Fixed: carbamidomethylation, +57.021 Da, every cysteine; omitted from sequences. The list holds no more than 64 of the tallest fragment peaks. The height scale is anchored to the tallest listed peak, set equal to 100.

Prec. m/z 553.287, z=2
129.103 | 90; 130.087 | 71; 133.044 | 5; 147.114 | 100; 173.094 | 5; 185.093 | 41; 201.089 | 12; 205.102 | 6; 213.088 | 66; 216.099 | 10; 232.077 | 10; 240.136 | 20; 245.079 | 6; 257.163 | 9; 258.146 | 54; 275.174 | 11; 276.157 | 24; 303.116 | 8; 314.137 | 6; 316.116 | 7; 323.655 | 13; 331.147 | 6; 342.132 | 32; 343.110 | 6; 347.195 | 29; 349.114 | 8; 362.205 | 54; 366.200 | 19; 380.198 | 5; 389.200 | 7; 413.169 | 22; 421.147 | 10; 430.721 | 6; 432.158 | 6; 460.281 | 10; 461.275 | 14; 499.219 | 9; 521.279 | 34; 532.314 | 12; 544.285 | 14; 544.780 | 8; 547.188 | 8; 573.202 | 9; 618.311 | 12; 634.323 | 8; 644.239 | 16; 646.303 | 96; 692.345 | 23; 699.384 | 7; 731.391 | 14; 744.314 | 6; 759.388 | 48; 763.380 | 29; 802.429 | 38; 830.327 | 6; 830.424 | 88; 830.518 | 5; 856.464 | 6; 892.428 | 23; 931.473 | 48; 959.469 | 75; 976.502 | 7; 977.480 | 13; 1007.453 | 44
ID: MTRQEIAEK (probable, 95%)
Calculated mass: 1104.5597 Da | Matched intensity: 58% | Bond coverage: 5 of 8 | Order not fixed by the main ion series: M1-R3, Q4-E5
Peak identities:
- y1-H2O, 129.103
- y1-NH3, 130.087
- y1, 147.114
- int(AE-CO), 173.094
- int(AE), 201.089
- a2, 205.102
- y2-H2O, 258.146
- y2, 276.157
- b5^2, 323.655
- y3, 347.195
- b6^2, 380.198
- b3, 389.200
- y4, 460.281
- prec-H2O^2, 544.285
- prec-NH3^2, 544.780
- a5, 618.311
- b5, 646.303
- a6, 731.391
- b6, 759.388
- a7, 802.429
- b7, 830.424
- y7-NH3, 856.464
- a8, 931.473
- b8, 959.469

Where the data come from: The protein sample was treated with trypsin for digestion. These are HCD spectra acquired on Orbitrap Exploris 480.